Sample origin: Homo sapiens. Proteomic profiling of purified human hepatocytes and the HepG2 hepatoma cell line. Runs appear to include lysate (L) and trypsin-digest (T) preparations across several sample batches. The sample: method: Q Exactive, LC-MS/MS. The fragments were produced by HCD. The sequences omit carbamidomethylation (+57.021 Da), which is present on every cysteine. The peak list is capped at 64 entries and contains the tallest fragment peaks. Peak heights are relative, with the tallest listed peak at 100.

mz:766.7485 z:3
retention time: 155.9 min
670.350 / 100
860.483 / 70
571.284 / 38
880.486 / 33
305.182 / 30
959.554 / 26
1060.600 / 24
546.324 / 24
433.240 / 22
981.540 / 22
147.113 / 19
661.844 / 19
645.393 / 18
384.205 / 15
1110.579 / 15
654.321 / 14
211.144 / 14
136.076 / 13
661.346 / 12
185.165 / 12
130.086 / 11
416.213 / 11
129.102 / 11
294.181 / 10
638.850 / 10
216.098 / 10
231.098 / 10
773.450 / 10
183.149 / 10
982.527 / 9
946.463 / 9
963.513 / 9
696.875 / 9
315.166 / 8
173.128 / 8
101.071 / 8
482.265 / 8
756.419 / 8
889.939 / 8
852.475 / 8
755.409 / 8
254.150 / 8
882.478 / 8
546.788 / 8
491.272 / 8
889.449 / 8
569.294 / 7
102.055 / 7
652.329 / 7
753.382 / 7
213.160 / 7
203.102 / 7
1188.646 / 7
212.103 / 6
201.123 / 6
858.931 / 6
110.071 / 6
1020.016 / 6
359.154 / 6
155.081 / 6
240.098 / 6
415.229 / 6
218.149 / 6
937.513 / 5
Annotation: y1 +K = 147.11, y2 +A = 218.15, y3 +S = 305.18, y4 +Q = 433.24, y5 +L = 546.32, y6 +V = 645.39, y7 +Q = 773.45, y8 +S = 860.48, y9 +V = 959.55, y10 +T = 1060.60, b5 = 571.28, b6 +V = 670.35, b7^2 +P = 384.21, b8 +L = 880.49, b9 +T = 981.54, b9^2 = 491.27, b10 +E = 1110.58, y1-H2O = 129.10, y1-NH3 = 130.09, y2-NH3 = 201.12, y4-H2O = 415.23, y4-NH3 = 416.21, y7-NH3 = 756.42, b9-H2O^2 = 482.27, b10-H2O^2 = 546.79, b12-H2O^2 = 661.35, int. PL-CO = 183.15, int. VL-CO = 185.17, int. TE-CO = 203.10, int. PL = 211.14, int. VL = 213.16, int. SQ = 216.10, int. TE = 231.10, int. VSQ = 315.17, int. TEQ = 359.15, int. PLTEQ = 569.29, imm(Q) = 101.07, imm(E) = 102.06, b12-H2O^2 13C = 661.84
Matches:
#1 LRGEDVPLTEQTVSQVLQSAK | 99%
Modifications: none | Chemical formula: C98H168N28O35 | Calculated mass: 2297.2227 Da | Bonds covered: 16 of 20 | From protein: Coatomer subunit zeta-1 (COPZ1, P61923) | Protein's organism: Homo sapiens | Observed mass: 2297.224 Da | Order taken from the database: L1-D5